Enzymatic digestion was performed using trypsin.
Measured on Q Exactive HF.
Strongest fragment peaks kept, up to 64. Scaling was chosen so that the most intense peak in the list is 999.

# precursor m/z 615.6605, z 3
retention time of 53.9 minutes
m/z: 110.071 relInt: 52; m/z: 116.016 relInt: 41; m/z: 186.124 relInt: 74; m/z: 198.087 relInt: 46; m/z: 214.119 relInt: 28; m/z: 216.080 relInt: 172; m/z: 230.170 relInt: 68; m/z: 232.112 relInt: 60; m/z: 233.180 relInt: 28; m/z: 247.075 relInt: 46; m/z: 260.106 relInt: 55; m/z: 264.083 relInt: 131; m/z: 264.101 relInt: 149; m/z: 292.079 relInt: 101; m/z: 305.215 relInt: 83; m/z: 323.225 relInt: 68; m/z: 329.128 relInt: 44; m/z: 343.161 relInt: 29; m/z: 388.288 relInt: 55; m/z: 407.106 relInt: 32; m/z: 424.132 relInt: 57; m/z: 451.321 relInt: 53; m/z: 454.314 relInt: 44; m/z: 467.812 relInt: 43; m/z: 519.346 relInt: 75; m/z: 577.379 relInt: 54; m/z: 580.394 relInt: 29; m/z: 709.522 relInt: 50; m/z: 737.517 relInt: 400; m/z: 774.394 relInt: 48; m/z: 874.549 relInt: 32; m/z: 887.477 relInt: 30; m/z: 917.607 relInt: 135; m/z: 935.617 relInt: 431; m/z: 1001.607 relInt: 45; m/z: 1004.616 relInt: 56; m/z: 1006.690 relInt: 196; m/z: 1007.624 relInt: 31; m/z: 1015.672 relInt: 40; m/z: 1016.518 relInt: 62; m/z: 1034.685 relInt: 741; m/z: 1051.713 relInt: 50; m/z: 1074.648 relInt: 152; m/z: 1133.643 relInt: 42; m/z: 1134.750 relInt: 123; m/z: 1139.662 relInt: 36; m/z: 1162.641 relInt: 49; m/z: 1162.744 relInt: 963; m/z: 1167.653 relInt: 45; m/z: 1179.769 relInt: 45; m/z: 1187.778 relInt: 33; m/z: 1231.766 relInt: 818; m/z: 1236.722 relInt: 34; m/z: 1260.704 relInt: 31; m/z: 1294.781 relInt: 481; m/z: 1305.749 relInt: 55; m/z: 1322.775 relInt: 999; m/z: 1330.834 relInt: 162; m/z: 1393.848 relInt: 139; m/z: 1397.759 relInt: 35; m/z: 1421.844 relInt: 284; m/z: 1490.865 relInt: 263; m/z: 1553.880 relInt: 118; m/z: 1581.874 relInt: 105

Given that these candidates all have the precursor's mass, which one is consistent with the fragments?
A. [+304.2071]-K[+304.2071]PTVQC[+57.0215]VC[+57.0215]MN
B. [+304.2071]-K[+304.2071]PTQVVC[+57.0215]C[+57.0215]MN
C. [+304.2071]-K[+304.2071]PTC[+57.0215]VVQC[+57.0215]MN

[+304.2071]-K[+304.2071]PTVQC[+57.0215]VC[+57.0215]MN, choice A. Matches among the b and y ions: 9 for A, 7 for B and 6 for C.

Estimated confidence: 99%
What each peak is: 1322.775 is b6; 1162.744 is b5; 1034.685 is b4; 1294.781 is a6; 935.617 is b3; 737.517 is b1; 1421.844 is b7; 1006.690 is a4; 264.101 is y2; 1393.848 is a7; 917.607 is b3-H2O; 264.083 is int C[+57.0215]M-CO; 1134.750 is a5; 1553.880 is a8; 1581.874 is b8; 292.079 is int C[+57.0215]M; 305.215 is cleaved tag; 232.112 is int C[+57.0215]V-CO; 424.132 is y3; 1305.749 is b6-NH3; 260.106 is int C[+57.0215]V; 709.522 is a1; 247.075 is y2-NH3; 407.106 is y3-NH3